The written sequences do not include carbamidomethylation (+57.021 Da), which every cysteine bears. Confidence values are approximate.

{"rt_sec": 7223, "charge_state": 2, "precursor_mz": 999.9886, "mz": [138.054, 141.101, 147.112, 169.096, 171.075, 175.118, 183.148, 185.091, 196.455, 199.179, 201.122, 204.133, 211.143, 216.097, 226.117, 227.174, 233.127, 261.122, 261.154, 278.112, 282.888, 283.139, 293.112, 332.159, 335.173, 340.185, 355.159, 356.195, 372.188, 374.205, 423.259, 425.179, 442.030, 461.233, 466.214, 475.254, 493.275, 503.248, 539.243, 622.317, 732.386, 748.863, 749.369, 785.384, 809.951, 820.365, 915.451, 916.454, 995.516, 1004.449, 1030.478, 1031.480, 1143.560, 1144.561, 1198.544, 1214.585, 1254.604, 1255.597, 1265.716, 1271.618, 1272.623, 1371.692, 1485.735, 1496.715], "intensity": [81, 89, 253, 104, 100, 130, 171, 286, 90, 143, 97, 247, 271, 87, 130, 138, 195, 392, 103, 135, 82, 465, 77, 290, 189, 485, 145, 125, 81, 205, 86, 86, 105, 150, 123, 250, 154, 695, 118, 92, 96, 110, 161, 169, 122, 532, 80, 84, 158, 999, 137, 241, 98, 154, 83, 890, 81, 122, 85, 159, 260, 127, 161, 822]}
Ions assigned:
147.112: y1
183.148: PL-28 internal
185.091: PS internal
204.133: y2
211.143: PL internal
226.117: QP internal
233.127: a2
261.122: b2
283.139: PGQ internal
335.173: y3
340.185: PLE internal
355.159: PQE internal
356.195: b3-18
374.205: b3
466.214: y4
475.254: a4
493.275: PGQPL internal
503.248: b4
539.243: PSPQE internal
622.317: PLEPGQ internal
748.863: y14(2+)
749.369: y14(2+) 13C
785.384: b7
820.365: y7
995.516: b9
1004.449: y9
1214.585: y11
1496.715: y14
Top candidate: YPLEPGQPLPSPQEMMGK, probability 0.99
Calculated monoisotopic mass: 1997.9591 Da
Precursor error: +1.8 ppm
Explained intensity: 67%
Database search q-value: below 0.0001
From protein: 1-phosphatidylinositol 4,5-bisphosphate phosphodiesterase (PLCB3, A0A671Z1H4)
Protein positions: 455-472
Residues the ladder does not order: Y1-P2, P5-Q7, P8-L9, P10-S11, P12-E14

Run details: The sample comes from Sparus aurata. The sample: material: skin mucus; treatment: hypoxia. Digestion protease: trypsin. Instrument: Q Exactive.